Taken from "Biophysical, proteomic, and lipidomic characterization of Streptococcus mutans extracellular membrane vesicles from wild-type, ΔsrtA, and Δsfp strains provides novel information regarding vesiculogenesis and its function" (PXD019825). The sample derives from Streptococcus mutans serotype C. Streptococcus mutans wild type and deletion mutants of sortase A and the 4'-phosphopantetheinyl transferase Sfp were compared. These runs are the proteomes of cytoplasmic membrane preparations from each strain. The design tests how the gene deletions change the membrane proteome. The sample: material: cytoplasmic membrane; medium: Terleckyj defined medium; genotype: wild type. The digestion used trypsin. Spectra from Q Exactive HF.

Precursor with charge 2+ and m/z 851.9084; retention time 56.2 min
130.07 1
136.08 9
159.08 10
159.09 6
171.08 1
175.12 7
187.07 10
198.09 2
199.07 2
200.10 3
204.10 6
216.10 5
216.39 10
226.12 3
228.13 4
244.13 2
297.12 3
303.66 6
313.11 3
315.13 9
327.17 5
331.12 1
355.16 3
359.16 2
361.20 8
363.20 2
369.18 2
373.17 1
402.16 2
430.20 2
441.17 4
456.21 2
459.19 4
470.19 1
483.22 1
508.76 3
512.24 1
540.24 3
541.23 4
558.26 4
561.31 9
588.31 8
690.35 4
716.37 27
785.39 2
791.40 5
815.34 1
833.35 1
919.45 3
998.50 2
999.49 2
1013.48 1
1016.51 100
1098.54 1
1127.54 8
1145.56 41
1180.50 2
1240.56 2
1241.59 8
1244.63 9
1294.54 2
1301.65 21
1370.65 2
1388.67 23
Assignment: DAQSGVEPQTETVWR (confident)
Modified residues: none | Molecular formula: C72H111N21O27 | Monoisotopic mass: 1701.7958 Da | Precursor error: +3.8 ppm | Explained intensity: 76% | Bonds covered: 12 of 14 | Source protein: Elongation factor G (fusA, Q8DVV4) | Residues: 107-121 | Neutral mass: 1701.802 Da
Ion assignments: a2 = 159.08, imm W = 159.09, y1 = 175.12, b2 = 187.07, internal QS-H2O = 198.09, internal AQ = 200.10, internal QS = 216.10, internal PQ = 226.12, internal SGV = 244.13, b3-H2O = 297.12, b3 = 315.13, internal PQT = 327.17, internal EPQ = 355.16, internal QTE = 359.16, y2 = 361.20, b4 = 402.16, b5-H2O = 441.17, internal EPQT = 456.21, b5 = 459.19, y8^2 = 508.76, b6-H2O = 540.24, b6-NH3 = 541.23, b6 = 558.26, y4 = 561.31, y5 = 690.35, y14-H2O^2 = 785.39, y6 = 791.40, y7 = 919.45, y8-H2O = 998.50, y8-NH3 = 999.49, y8 = 1016.51, y9-H2O = 1127.54, y9 = 1145.56, y10 = 1244.63, y11 = 1301.65, y12-H2O = 1370.65, y12 = 1388.67